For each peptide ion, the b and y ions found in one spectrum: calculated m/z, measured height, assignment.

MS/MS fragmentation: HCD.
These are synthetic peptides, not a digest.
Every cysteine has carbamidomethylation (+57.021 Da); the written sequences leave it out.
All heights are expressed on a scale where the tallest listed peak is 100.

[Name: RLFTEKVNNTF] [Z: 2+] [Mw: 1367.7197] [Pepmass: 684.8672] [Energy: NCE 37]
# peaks
166.086 | 26 "y1"; 267.134 | 18 "y2"; 270.192 | 8 "b2"; 417.261 | 13 "b3"; 437.761 | 11 "b7(2+)"; 494.782 | 21 "b8(2+)";
518.309 | 19 "b4"; 551.804 | 7 "b9(2+)"; 602.328 | 8 "b10(2+)"; 647.351 | 100 "b5"; 775.446 | 62 "b6"; 874.515 | 22 "b7";
988.557 | 21 "b8"; 1102.600 | 8 "b9"

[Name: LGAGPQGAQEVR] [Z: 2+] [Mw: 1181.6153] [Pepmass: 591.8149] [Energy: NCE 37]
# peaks
171.113 | 33 "b2"; 175.119 | 17 "y1"; 242.150 | 6 "b3"; 274.187 | 31 "y2"; 299.171 | 5 "b4"; 394.206 | 1 "y7(2+)";
403.230 | 10 "y3"; 442.733 | 49 "y8(2+)"; 471.244 | 11 "y9(2+)"; 531.289 | 16 "y4"; 602.326 | 17 "y5"; 659.347 | 100 "y6";
787.406 | 29 "y7"; 884.458 | 31 "y8"; 941.480 | 22 "y9"; 1012.517 | 6 "y10"; 1069.538 | 10 "y11"

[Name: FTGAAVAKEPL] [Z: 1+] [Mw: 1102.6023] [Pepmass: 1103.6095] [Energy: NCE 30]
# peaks
132.102 | 8 "y1"; 229.155 | 63 "y2"; 249.123 | 10 "b2"; 358.197 | 10 "y3"; 377.182 | 16 "b4"; 448.219 | 71 "b5";
486.292 | 33 "y4"; 547.287 | 49 "b6"; 557.329 | 23 "y5"; 618.325 | 27 "b7"; 746.420 | 13 "b8"; 875.462 | 100 "b9"

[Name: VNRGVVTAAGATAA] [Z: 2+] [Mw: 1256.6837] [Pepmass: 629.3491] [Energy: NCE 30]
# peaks
161.092 | 56 "y2"; 214.119 | 7 "b2"; 262.140 | 40 "y3"; 370.220 | 7 "b3"; 399.235 | 25 "b8(2+)"; 427.241 | 7 "b4";
434.754 | 46 "b9(2+)"; 461.235 | 6 "y6"; 463.264 | 94 "b10(2+)"; 498.783 | 32 "b11(2+)"; 522.793 | 5 "y12(2+)"; 526.310 | 44 "b5";
549.307 | 44 "b12(2+)"; 584.825 | 11 "b13(2+)"; 625.378 | 49 "b6"; 726.426 | 25 "b7"; 797.463 | 72 "b8"; 868.500 | 84 "b9";
925.521 | 64 "b10"; 996.559 | 100 "b11"; 1097.606 | 21 "b12"

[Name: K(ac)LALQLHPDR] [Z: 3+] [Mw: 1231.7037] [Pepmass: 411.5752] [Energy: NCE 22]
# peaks
175.119 | 3 "y1"; 262.632 | 3 "y4(2+)"; 284.197 | 14 "b2"; 355.234 | 6 "b3"; 383.204 | 6 "y6(2+)"; 387.199 | 26 "y3";
423.763 | 7 "b7(2+)"; 439.746 | 17 "y7(2+)"; 468.318 | 2 "b4"; 475.264 | 100 "y8(2+)"; 524.258 | 9 "y4"; 531.806 | 31 "y9(2+)";
637.342 | 6 "y5"

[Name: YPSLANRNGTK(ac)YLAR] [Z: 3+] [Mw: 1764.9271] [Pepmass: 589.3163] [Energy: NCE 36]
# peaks
175.119 | 12 "y1"; 246.156 | 2 "y2"; 261.123 | 5 "b2"; 522.303 | 3 "y4"; 560.815 | 2 "y9(2+)"; 617.836 | 9 "y10(2+)";
653.355 | 35 "y11(2+)"; 692.409 | 5 "y5"; 709.897 | 32 "y12(2+)"; 753.413 | 100 "y13(2+)"; 801.939 | 35 "y14(2+)"; 850.478 | 4 "y7";
964.521 | 4 "y8"

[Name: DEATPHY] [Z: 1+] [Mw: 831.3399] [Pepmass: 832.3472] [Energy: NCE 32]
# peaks
245.077 | 12 "b2"; 316.114 | 10 "b3"; 319.140 | 42 "y2"; 416.193 | 100 "y3"; 417.162 | 6 "b4"; 517.241 | 6 "y4";
588.278 | 3 "y5"; 651.273 | 10 "b6"; 717.320 | 3 "y6"

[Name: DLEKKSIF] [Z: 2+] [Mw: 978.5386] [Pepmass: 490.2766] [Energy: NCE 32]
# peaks
166.086 | 100 "y1"; 229.118 | 47 "b2"; 279.170 | 8 "y2"; 351.195 | 3 "b6(2+)"; 358.161 | 11 "b3"; 376.221 | 10 "y6(2+)";
407.737 | 9 "b7(2+)"; 432.763 | 36 "y7(2+)"; 486.256 | 4 "b4"; 494.297 | 26 "y4"; 614.351 | 16 "b5"; 622.392 | 48 "y5";
701.383 | 26 "b6"; 751.435 | 55 "y6"; 814.467 | 15 "b7"